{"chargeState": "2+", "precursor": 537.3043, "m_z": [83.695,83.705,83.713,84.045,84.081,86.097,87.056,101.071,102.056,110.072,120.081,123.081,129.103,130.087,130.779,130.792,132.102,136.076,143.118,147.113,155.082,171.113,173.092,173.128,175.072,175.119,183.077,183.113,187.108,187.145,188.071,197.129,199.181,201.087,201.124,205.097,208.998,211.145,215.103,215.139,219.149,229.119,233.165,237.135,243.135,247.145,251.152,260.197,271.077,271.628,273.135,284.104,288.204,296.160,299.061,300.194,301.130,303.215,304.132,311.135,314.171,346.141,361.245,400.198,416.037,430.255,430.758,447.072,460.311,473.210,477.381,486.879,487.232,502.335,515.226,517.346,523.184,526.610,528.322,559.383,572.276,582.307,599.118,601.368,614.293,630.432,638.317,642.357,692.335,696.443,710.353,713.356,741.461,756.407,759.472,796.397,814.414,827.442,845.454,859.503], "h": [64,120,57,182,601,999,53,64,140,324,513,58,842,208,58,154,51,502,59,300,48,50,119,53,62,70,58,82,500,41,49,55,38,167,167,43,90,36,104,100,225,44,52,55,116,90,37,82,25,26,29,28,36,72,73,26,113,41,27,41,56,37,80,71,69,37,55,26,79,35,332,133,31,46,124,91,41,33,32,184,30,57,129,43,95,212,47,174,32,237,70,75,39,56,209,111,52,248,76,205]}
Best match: DVYHVVTLK
Posterior probability: 99%
Elemental formula: C50H80N12O14
Monoisotopic mass: 1072.5917 Da
Intensity explained: 48%
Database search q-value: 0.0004
Measured neutral mass: 1072.594 Da
Order taken from the database: D1-V2
Marked peaks: {"y1": 147.11, "y2": 260.20, "y3": 361.25, "y4": 460.31, "y5": 559.38, "y6": 696.44, "y7": 859.50, "y7++": 430.26, "b2": 215.10, "b4": 515.23, "b5": 614.29, "b6": 713.36, "b7": 814.41, "y1-H2O": 129.10, "y1-NH3": 130.09, "b7-H2O": 796.40, "a2": 187.11, "a4": 487.23, "internal VVT": 300.19, "internal VYH": 400.20, "imm. K-NH3": 84.08, "imm. L/I": 86.10, "imm. H": 110.07, "imm. Y": 136.08}

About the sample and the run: The sample comes from Homo sapiens. Prep note: protease digestion skipped. Instrument = Q Exactive HF.